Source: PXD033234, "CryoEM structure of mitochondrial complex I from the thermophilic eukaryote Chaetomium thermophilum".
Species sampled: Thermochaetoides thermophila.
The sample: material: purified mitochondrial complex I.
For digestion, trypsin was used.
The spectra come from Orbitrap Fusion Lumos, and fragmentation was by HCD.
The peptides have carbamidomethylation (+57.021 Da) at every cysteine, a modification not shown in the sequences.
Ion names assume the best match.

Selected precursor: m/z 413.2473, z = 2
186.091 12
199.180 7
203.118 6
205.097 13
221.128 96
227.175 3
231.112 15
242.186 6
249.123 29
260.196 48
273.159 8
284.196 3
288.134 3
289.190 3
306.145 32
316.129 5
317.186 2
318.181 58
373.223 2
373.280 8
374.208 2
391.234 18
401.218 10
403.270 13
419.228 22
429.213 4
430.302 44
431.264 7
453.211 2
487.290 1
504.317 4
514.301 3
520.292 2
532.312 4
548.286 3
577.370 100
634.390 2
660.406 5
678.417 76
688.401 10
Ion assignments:
  260.196 y2 +IK
  373.280 y3 +L
  430.302 y4 +G
  577.370 y5 +F
  289.190 y5^2+
  678.417 y6 +T
  249.123 b2 +FT
  453.211 b4 +FG
  242.186 y2-H2O
  660.406 y6-H2O
  231.112 b2-H2O
  548.286 b5-H2O
  221.128 a2
  199.180 internal-LI-CO
  205.097 internal-FG
  227.175 internal-LI
  284.196 internal-GLI
  288.134 internal-TFG-H2O
  306.145 internal-TFG
  318.181 internal-FGL
  419.228 internal-TFGL
  431.264 internal-FGLI
First choice: FTFGLIK (confidence 99%)
Modifications: none | Formula: C42H64N8O9 | Calculated mass: 824.4796 Da | Cleavages seen: 5 of 6 | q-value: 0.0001 | Taxon: Chaetomium thermophilum | Neutral mass: 824.480 Da